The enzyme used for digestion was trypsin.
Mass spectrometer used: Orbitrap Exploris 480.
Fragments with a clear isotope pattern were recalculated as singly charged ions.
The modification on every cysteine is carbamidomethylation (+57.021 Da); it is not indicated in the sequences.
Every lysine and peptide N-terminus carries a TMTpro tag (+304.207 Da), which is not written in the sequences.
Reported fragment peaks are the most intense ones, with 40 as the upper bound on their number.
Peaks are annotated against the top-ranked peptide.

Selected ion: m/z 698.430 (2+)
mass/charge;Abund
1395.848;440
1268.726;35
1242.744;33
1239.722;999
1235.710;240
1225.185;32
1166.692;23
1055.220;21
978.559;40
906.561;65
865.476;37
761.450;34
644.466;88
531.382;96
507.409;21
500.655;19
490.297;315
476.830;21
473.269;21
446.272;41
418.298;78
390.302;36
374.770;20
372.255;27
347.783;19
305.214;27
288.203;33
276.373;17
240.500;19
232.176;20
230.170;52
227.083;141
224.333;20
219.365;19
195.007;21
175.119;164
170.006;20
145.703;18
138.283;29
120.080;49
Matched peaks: prec (1395.848), y4 (490.297), y1 (175.119), b2 (531.382), b3 (644.466), b1 (418.298), b5 (906.561), imm F (120.080), y8 (978.559), y7 (865.476), a1 (390.302), y2 (288.203), whole tag (305.214), y4-NH3 (473.269)
Interpretation: LIIFDTTLR (99%)
Molecular formula: C59[13C]7H111N13[15N]2O17
Intensity explained: 43%
Bonds covered: 6 of 8
Precursor neutral mass: 1394.845 Da
Order not fixed by the main ion series: F4-D5